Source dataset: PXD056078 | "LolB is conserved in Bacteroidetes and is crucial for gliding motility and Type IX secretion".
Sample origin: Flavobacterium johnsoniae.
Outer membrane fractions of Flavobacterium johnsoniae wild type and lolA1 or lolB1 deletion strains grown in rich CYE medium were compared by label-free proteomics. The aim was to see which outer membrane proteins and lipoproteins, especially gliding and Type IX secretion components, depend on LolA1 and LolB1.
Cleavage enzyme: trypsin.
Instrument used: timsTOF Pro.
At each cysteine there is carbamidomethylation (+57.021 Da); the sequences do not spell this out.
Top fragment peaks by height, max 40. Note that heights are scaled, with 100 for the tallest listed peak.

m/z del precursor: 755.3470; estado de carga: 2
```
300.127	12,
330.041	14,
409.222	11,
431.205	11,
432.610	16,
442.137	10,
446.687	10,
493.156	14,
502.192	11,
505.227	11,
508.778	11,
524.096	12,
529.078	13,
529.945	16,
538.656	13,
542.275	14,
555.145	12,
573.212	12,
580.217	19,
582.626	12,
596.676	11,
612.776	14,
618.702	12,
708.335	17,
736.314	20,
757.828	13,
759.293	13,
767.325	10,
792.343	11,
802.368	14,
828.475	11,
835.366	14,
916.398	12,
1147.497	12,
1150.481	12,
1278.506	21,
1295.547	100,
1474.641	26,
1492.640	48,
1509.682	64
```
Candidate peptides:
* TIEDTNQNGQFDK (prob. 90%)
Chemical formula: C62H96N18O26 | Precursor mass error: +3.4 ppm | Matched intensity: 32% | Measured neutral mass: 1508.679 Da | Order taken from the database: T1-I2, E3-Q7, G9-K13
Annotation: 708.335: y6, 1295.547: y11, 802.368: b7, 916.398: b8, 1278.506: y11-NH3, 1509.682: precursor